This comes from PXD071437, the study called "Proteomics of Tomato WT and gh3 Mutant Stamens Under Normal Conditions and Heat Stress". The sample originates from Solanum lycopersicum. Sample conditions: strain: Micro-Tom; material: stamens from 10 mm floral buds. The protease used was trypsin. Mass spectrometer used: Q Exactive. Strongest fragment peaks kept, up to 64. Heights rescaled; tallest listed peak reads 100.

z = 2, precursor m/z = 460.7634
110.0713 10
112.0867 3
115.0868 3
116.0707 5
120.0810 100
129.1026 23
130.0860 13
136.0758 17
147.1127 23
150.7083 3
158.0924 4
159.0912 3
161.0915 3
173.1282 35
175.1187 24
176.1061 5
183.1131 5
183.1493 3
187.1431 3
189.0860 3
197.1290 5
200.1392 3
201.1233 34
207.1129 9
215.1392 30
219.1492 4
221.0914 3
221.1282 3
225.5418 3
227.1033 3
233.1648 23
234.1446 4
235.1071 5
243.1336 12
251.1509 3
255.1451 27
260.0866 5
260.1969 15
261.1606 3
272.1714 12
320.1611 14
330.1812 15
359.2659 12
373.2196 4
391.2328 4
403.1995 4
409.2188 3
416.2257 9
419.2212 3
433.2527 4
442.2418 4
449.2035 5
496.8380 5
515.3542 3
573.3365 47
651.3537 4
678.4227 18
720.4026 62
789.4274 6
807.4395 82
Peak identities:
ion	m/z
y1+	175.1187
y2+	272.1714
y3+	373.2196
y5+	573.3365
y6+	720.4026
y7+	807.4395
b2+	201.1233
y1-NH3+	158.0924
y2-NH3+	255.1451
y4-H2O+	442.2418
y7-H2O+	789.4274
b2-H2O+	183.1131
b3-H2O+	330.1812
a2+	173.1282
ST-CO internal	161.0915
ST internal	189.0860
SF-CO internal	207.1129
FI-CO internal	233.1648
SF internal	235.1071
FI internal	261.1606
R-NH3 immonium	112.0867
F immonium	120.0810
Proposed peptide: ISFISTPR
Certainty: very high
Modifications: none
Chemical formula: C42H69N11O12
Theoretical neutral mass: 919.5127 Da
Intensity explained: 64%
Neutral mass: 919.512 Da
Stretches of unproven order: I4-S5